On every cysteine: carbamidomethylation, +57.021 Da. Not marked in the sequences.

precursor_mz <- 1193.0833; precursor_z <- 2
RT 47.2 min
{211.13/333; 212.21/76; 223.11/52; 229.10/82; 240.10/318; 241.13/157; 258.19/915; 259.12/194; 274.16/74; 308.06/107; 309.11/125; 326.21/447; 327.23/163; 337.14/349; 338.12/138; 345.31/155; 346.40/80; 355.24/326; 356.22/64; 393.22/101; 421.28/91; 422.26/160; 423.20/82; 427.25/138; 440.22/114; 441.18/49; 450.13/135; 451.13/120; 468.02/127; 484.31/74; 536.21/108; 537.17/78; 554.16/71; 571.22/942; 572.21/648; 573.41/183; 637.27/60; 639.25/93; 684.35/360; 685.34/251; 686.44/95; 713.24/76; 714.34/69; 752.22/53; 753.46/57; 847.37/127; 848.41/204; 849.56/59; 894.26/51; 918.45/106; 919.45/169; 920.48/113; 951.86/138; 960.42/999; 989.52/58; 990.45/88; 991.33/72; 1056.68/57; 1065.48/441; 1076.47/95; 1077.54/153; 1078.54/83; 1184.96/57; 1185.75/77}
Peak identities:
274.16	y2+
345.31	y3+
571.22	y5+
684.35	y6+
847.37	y7+
918.45	y8+
989.52	y9+
1076.47	y10+
258.19	b2+
355.24	b3+
1065.48	b10+
240.10	b2-H2O+
337.14	b3-H2O+
450.13	b4-H2O+
440.22	a4+
356.22	b3+ iso1
Ranking: {"EQPLPIDTGNDESAAYLPEAVR": 0.99}
Modifications: none
Theoretical neutral mass: 2384.1496 Da
Precursor error: +1.0 ppm
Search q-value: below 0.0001
Source protein: Plipastatin synthase subunit E (ppsE, O31827)
Organism: Bacillus subtilis
Order not fixed by the main ion series: E1-Q2, L4-N10, D11-E12, P18-E19, V21-R22

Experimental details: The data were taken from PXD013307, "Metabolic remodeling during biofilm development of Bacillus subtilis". The biological source of the sample is Bacillus subtilis subsp. subtilis NCIB 3610 = ATCC 6051 = DSM 10. Sample details: strain: NCIB 3610; material: pellicle biofilm cells; time: 32 h. The protease used was trypsin. Fragmentation technique: HCD. Fragment tolerance: 0.5 m/z.